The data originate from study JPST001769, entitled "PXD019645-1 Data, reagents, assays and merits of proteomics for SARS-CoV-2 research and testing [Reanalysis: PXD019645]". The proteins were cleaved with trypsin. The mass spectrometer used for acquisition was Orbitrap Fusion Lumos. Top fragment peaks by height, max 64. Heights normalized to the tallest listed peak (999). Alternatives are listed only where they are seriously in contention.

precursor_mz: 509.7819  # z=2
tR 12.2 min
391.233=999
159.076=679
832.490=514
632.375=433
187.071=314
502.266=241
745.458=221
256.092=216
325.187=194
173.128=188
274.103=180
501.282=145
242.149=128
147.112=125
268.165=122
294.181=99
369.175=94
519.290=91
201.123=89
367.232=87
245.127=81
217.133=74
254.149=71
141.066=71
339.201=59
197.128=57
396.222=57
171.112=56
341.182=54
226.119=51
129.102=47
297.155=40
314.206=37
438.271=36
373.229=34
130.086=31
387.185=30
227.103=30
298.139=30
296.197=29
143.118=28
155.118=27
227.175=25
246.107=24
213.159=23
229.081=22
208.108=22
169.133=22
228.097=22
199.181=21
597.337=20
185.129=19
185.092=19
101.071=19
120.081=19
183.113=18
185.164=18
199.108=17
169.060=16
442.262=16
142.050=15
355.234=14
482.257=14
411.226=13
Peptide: DASLLQPFK
Reliability: firm, 99%
PTMs: none | Molecular formula: C47H75N11O14 | Theoretical neutral mass: 1017.5495 Da | Precursor mass error: -0.2 ppm | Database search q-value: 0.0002 | Observed mass: 1017.549 Da | Residues the ladder does not order: D1-A2
Peak identities: y3 = 391.233; a2 = 159.076; y7 = 832.490; y5 = 632.375; b2 = 187.071; y4-NH3 = 502.266; y6 = 745.458; b3-H2O = 256.092; int(SL-CO) = 173.128; b3 = 274.103; y4-H2O = 501.282; int(LQ) = 242.149; y1 = 147.112; y2 = 294.181; b4-H2O = 369.175; y4 = 519.290; int(SL) = 201.123; int(PF) = 245.127; int(PF-CO) = 217.133; int(LQP) = 339.201; int(QP) = 226.119; y1-H2O = 129.102; int(SLL) = 314.206; y6++ = 373.229; y1-NH3 = 130.086; b4 = 387.185; int(SLL-H2O) = 296.197; int(LL) = 227.175; a3 = 246.107; int(LL-CO) = 199.181; imm. Q = 101.071; imm. F = 120.081; int(SL-H2O) = 183.113; b2-H2O = 169.060; int(SLLQ) = 442.262; int(LLQ) = 355.234; b5-H2O = 482.257